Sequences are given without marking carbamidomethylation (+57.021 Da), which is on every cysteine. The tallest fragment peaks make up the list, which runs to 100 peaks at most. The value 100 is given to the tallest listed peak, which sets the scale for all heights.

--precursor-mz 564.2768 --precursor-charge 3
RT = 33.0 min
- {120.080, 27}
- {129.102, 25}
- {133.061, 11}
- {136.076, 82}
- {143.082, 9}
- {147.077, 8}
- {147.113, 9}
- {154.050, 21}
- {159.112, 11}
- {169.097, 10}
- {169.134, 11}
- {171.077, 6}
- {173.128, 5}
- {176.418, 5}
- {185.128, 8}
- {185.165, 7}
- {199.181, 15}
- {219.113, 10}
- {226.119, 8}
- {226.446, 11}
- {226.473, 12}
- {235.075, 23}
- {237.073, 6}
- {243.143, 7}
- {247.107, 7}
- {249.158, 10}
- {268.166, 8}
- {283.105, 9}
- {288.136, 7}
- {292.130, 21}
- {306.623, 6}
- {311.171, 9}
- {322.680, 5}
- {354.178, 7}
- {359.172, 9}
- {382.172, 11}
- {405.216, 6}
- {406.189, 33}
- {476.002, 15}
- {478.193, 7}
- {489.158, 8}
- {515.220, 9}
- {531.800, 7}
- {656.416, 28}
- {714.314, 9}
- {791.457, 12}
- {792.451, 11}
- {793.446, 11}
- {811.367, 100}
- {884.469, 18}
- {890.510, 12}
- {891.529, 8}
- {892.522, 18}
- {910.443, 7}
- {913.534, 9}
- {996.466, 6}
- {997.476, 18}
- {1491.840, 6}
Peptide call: AGYIAAFSVPSEHGER, 90%
PTMs: none
Molecular formula: C75H111N21O24
Calculated mass: 1689.8111 Da
Share of listed intensity explained: 37%
Cleavages seen: 6 of 15
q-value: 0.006
Precursor neutral mass: 1689.809 Da
Residues whose order the peaks leave open: A1-Y3, A5-F7, S11-R16
Fragment ions: y7 at 811.367; Y immonium at 136.076; y7²⁺ at 406.189; F immonium at 120.080; b3 at 292.130; y9 at 997.476; y6 at 714.314; y8 at 910.443; b4 at 405.216

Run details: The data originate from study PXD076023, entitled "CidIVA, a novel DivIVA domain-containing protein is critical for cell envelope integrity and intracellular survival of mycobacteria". The sample: organism: Mycobacterium smegmatis; material: cell lysate immunoprecipitate; treatment: anti-FLAG pull-down; time: 12 h growth. Proteins were proteolysed with trypsin. Instrument = orbitrap; fragmentation = HCD.